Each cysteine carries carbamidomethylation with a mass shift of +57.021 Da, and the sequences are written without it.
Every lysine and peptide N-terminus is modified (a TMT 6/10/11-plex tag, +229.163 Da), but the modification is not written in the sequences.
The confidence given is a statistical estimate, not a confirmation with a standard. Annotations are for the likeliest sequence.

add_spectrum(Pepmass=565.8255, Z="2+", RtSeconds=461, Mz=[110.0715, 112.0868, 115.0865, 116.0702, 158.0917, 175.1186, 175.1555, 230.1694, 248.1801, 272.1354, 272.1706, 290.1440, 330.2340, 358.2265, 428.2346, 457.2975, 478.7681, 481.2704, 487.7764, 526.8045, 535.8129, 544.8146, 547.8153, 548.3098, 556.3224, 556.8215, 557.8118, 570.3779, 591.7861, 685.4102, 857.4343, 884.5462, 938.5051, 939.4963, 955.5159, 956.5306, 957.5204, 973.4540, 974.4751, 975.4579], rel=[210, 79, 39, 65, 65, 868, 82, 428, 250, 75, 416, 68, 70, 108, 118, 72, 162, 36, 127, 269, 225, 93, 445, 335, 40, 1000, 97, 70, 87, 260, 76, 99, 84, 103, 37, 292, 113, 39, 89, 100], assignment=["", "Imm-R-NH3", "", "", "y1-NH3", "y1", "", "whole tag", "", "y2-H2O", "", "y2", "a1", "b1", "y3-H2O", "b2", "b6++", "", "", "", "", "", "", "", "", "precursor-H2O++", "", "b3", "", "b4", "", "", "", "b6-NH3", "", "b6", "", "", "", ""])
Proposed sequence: QVLDRDR
How sure: 0.99
Precursor mass error: -3.7 ppm; Intensity explained: 53%; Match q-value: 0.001; Protein: Regulatory protein VirG (D0Y83_04220, A0A222EQP3); Location: 178-184; Protein's organism: Qipengyuania flava; Residues whose order the peaks leave open: none

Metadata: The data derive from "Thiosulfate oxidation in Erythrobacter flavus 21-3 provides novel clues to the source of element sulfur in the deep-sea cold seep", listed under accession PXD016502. Sample from Qipengyuania flava. Cells lysed in 8 M urea with sonication, reduced, alkylated and digested with trypsin; TMT labelled; high-pH reversed-phase fractionation into 18 fractions; nanoLC-MS/MS on a Q Exactive Plus with an EASY-nLC 1000. Sample conditions: strain: 21-3; genome: CP032228; material: cells; genotype: wild type; medium: 2216E marine broth in artificial seawater. The protease used was trypsin. MS2 spectra: HCD, acquired on Q Exactive Plus.